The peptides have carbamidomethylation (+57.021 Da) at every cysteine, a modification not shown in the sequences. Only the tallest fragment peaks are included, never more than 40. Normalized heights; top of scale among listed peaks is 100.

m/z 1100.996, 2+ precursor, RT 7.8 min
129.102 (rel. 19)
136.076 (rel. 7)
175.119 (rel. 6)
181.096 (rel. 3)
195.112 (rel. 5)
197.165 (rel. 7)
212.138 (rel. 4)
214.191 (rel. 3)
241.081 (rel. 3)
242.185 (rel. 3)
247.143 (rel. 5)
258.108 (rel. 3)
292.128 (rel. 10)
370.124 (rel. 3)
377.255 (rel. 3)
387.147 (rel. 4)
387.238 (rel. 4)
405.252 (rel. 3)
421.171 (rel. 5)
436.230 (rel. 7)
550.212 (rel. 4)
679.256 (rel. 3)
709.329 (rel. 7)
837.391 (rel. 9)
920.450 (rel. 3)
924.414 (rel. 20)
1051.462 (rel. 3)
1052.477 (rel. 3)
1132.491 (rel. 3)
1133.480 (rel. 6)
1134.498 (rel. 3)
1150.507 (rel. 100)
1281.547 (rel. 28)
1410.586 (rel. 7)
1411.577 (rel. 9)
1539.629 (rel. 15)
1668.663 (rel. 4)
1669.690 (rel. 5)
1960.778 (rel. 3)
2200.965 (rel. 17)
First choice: KIYQEEEMPESGAGSEFNR
Certainty: almost certain
Alternative assignments: none
Mods: none | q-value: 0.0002 | Neutral mass: 2199.977 Da | Order not shown by the fragments: K1-I2, P9-E10, G12-A13, G14-E16, F17-N18
Marked peaks:
1150.507  y11
1281.547  y12
924.414  y9
2200.965  parent
1539.629  y14
292.128  int YQ
837.391  y8
136.076  Y immonium
436.230  y3
709.329  y6
1410.586  y13
1133.480  y11-17
175.119  y1
421.171  int YQE
550.212  int YQEE
1668.663  y15
387.238  b3-18
387.147  int QEE
1051.462  b8
214.191  a2
1132.491  y11-18
258.108  int QE
377.255  a3
242.185  b2
405.252  b3

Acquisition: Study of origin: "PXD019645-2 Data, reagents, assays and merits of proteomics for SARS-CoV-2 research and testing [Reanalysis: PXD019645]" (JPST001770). Protease for the digest: trypsin. Which instrument? Orbitrap Fusion Lumos.